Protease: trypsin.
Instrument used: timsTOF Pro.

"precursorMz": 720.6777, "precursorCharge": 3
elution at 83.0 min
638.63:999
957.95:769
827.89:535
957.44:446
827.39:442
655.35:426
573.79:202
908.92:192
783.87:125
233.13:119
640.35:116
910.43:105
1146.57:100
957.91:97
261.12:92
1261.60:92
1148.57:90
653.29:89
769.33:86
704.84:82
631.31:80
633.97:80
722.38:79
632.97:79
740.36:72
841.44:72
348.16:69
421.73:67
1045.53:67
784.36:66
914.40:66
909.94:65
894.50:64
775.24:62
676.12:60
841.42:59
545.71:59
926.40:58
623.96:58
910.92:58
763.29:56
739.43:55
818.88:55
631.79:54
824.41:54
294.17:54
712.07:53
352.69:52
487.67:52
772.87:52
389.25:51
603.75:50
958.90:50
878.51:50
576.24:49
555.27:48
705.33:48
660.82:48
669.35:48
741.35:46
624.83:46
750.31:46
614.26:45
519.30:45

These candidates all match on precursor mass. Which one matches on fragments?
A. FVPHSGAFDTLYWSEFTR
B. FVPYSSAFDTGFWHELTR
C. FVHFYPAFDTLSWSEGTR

Candidate B, FVPYSSAFDTGFWHELTR. b and y ions matched: 2 for A, 14 for B and 1 for C.

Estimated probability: 0.99
Peak annotations:
389.25 → y3
655.35 → y5
841.44 → y6
1045.53 → y8
1146.57 → y9
573.79 → y9^2+
1261.60 → y10
631.31 → y10^2+
704.84 → y11^2+
740.36 → y12^2+
783.87 → y13^2+
827.39 → y14^2+
908.92 → y15^2+
957.44 → y16^2+
638.63 → y16^3+
824.41 → y6-NH3
818.88 → y14-NH3^2+
348.16 → internal PYS
653.29 → internal PYSSAF
827.89 → y14^2+ M+1
957.95 → y16^2+ M+1